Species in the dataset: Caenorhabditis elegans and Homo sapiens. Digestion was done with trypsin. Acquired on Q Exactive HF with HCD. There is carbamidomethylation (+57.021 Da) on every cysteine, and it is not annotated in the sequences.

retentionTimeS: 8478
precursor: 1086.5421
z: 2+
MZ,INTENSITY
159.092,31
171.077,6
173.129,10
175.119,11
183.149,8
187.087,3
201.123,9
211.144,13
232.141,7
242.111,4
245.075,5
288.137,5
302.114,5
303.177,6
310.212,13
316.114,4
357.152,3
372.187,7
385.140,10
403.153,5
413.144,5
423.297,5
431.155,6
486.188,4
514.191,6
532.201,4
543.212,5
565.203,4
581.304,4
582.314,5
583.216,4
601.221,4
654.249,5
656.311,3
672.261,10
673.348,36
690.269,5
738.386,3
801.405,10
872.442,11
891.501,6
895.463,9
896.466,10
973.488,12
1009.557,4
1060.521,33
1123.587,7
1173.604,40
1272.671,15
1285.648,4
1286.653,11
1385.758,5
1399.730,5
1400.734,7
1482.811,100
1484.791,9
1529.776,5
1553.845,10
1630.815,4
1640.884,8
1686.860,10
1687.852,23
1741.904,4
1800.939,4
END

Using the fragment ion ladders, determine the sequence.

At charge 2+, a precursor m/z of 1086.5421 gives a neutral mass of 2171.070 Da.

y ladder, starting at 19.018 for water plus a proton, read from the C-terminus:
y1 175.119: +156.101 = R
y2 232.141: +57.022 = G
y3 303.177: +71.036 = A
y 673.348: +370.171 = a gap, left open
y 801.405: +128.057 = Q
y 872.442: +71.037 = A
y 973.488: +101.046 = T
y 1060.521: +87.033 = S
y 1173.604: +113.083 = L/I
y 1272.671: +99.067 = V
y 1385.758: +113.087 = L/I
y 1482.811: +97.053 = P
y 1553.845: +71.034 = A
y 1640.884: +87.039 = S
Subtracting the last y ion from MH+: 531.19 = a gap, left open

b ions: N-terminus first, starting mass one proton (1.007):
b2 245.075: +244.068 = tentatively D + E, order unknown
b3 431.155: +186.080 = W
b4 532.201: +101.046 = T
b6 690.269: +158.068 = tentatively A + S, or G + T, order unknown

Partial sequence: [244.068]WTSAPLVLSTAQ[370.171]AGR. L is written for L/I.

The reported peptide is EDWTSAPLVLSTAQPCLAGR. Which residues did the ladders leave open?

- ED: calculated 244.070, observed 244.068
- PC[+57.0215]L: calculated 370.167, observed 370.171
Total: 2171.068 Da calculated, 2171.070 Da from the precursor.

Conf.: 99%
Marked peaks: {"159.09": "imm W", "173.13": "internal LS-CO", "175.12": "y1", "183.15": "internal PL-CO", "201.12": "internal LS", "211.14": "internal PL", "232.14": "y2", "245.08": "b2", "288.14": "internal WT", "302.11": "internal DW", "303.18": "y3", "310.21": "internal PLV", "413.14": "b3-H2O", "423.30": "internal PLVL", "431.16": "b3", "514.19": "b4-H2O", "532.20": "b4", "601.22": "b5-H2O", "656.31": "y6-NH3", "672.26": "b6-H2O", "673.35": "y6", "690.27": "b6", "801.41": "y7", "872.44": "y8", "973.49": "y9", "1060.52": "y10", "1173.60": "y11", "1272.67": "y12", "1385.76": "y13", "1482.81": "y14", "1553.85": "y15", "1640.88": "y16", "1741.90": "y17"}